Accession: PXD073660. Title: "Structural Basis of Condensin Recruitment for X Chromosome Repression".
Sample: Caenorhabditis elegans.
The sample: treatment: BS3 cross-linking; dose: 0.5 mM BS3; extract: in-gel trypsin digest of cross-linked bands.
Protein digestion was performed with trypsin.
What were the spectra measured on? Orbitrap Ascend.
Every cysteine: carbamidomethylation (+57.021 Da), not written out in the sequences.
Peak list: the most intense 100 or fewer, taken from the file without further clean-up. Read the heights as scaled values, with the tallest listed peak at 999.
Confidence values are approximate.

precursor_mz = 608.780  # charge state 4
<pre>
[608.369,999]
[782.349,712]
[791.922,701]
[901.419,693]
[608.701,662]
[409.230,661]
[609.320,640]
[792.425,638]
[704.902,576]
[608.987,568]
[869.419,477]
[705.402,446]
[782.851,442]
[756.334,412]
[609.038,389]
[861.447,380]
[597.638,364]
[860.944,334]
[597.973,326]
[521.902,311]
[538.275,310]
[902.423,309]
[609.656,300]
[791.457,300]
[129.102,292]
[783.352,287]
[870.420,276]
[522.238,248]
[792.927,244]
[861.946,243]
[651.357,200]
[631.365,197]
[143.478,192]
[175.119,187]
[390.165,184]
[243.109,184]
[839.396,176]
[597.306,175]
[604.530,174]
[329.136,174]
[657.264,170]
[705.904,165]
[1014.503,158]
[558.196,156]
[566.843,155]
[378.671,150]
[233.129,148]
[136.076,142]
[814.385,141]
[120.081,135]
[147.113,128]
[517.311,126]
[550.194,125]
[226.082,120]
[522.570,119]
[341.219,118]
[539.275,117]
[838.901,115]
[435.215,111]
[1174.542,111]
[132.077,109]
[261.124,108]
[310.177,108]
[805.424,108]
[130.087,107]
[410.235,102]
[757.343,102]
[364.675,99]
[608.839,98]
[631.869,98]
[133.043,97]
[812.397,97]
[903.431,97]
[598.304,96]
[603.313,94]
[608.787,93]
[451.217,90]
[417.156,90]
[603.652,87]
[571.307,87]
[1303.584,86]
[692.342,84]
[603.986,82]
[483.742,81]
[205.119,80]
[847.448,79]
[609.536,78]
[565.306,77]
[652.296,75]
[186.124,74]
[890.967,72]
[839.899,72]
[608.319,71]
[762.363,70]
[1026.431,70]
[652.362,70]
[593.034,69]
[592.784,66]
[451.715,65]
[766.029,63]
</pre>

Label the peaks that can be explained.
175.119,y1
409.230,y3
205.119,y3++
538.275,y4
651.357,y5
814.385,y6
901.419,y7
451.217,y7++
1014.503,y8
1174.542,y9
1303.584,y10
652.296,y10++
782.349,y12++
521.902,y12+++
838.901,y13++
762.363,y19+++
558.196,b5
657.264,b6
329.136,b6++
756.334,b7
378.671,b7++
869.419,b8
435.215,b8++
483.742,b9++
261.124,y4-NH3++
805.424,b8-CH4SO
592.784,precursor-CH4SO++++
604.530,precursor-NH3++++
390.165,internal-PYE
550.194,internal-PYEC
133.043,Imm-C(cam)
136.076,Imm-Y
410.235,y3 13C
451.715,y7++ 13C
522.238,y12+++ 13C
522.570,y12+++ 13C2
539.275,y4 13C
593.034,precursor-CH4SO++++ 13C
652.362,y5 13C
757.343,b7 13C
782.851,y12++ 13C
783.352,y12++ 13C2
839.396,y13++ 13C
839.899,y13++ 13C2
870.420,b8 13C
902.423,y7 13C
903.431,y7 13C2

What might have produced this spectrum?
* M(ox)TDGHVVLPYECISM(diox)IEPHR (strong)

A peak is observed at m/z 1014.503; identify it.
At m/z 1014.503 the ion is y8, which denotes the last 8 residues (ISMIEPHR), charge 1+.

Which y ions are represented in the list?
y1, y3, y4, y5, y6, y7, y8, y9, y10, y12, y13 and y19.